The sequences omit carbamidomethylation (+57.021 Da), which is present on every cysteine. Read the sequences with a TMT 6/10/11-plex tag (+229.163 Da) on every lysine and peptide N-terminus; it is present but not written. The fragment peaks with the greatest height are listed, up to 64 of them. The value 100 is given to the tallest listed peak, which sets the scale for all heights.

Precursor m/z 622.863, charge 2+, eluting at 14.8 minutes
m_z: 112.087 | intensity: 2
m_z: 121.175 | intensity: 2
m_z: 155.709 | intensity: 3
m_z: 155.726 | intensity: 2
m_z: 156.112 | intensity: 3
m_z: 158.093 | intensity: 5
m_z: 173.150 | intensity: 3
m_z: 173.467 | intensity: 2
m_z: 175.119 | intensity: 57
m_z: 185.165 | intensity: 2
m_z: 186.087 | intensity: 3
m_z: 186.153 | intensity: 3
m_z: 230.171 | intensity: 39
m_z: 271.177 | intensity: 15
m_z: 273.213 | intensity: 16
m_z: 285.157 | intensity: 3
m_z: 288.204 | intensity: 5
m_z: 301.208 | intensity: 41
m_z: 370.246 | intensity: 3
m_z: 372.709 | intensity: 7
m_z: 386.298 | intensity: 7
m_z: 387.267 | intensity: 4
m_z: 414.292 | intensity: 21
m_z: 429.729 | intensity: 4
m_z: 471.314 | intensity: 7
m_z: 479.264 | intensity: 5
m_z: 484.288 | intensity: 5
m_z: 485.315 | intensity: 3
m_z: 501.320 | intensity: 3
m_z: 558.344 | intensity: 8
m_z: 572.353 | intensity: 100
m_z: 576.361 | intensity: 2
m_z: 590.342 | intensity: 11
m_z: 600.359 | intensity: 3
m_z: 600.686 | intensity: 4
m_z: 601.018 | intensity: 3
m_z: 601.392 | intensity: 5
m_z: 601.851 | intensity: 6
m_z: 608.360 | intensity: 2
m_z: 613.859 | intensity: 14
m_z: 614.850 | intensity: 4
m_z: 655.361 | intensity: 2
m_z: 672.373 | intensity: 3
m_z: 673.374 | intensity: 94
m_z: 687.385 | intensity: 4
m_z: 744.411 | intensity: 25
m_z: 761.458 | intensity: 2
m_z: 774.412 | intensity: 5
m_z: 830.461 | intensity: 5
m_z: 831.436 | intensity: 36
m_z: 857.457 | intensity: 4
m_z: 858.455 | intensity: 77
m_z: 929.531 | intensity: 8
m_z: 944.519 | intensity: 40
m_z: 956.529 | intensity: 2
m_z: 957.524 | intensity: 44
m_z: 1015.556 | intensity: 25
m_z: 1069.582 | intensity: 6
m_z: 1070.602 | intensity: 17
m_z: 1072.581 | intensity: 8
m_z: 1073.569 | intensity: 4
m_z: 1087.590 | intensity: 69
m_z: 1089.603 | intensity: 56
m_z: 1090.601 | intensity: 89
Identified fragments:
imm R-NH3: 112.087
y1-NH3: 158.093
y1: 175.119
AN internal: 186.087
cleaved tag: 230.171
y2-NH3: 271.177
a1: 273.213
ANV internal: 285.157
y2: 288.204
b1: 301.208
y3-NH3: 370.246
a2: 386.298
b2: 414.292
b3: 471.314
y4-NH3: 484.288
y4: 501.320
b4: 558.344
y5: 572.353
precursor-H2O²⁺: 613.859
b5-H2O: 655.361
b5: 673.374
y6: 687.385
b6: 744.411
y7: 774.412
a7: 830.461
y8: 831.436
b7: 858.455
a8: 929.531
y9: 944.519
b8: 957.524
b9: 1070.602
Rank 1: ALGSDANVIR (high)
Modifications: only the fixed ones; Cleavages seen: 9 of 9; Order not shown by the fragments: none

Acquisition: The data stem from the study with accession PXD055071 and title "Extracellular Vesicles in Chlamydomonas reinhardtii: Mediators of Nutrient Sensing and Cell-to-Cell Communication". In terms of species, the sample is from Chlamydomonas reinhardtii. Experimental condition: material: extracellular vesicles from culture medium. Protease for the digest: trypsin. Instrument: Orbitrap Fusion; fragmentation: HCD.